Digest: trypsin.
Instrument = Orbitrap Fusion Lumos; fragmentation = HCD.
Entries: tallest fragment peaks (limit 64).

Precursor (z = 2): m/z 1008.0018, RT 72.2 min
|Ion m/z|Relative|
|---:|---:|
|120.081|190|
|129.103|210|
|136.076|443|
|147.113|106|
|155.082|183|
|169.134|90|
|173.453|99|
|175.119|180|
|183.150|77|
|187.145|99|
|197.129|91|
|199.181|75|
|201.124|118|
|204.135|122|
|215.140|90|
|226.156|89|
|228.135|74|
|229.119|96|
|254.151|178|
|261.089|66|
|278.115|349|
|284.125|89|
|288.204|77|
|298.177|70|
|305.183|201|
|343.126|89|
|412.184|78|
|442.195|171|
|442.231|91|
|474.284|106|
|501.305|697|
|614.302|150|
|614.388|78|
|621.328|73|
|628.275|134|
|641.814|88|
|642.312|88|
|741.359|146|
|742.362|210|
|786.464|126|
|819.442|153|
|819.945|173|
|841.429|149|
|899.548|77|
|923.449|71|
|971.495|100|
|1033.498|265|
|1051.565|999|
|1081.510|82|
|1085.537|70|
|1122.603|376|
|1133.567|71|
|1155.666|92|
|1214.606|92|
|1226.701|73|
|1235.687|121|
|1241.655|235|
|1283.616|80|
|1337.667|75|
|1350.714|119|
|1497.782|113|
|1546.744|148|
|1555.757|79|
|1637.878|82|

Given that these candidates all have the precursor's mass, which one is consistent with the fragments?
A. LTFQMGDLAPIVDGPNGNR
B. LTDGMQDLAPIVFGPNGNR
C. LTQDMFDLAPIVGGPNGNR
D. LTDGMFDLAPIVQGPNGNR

LTDGMFDLAPIVQGPNGNR (D).

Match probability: 0.99
Interpreted peaks: [(1051.565, "y10+"), (1122.603, "y11+"), (742.362, "y7+"), (120.081, "immonium F"), (175.119, "y1+"), (614.302, "y6+"), (841.429, "y8+"), (1235.687, "y12+"), (1350.714, "y13+"), (1497.782, "y14+"), (187.145, "a2+"), (197.129, "b2-H2O+"), (215.140, "b2+")]
Probable co-eluting peptide: YNVPADQAQQIQALWLR (2+, m/z 1007.53): b2+ 278.115, y2+ 288.204, y3+ 474.284, y6+ 786.464, y7+ 899.548, y9+ 1155.666, y10+ 1226.701, y14+ 1637.878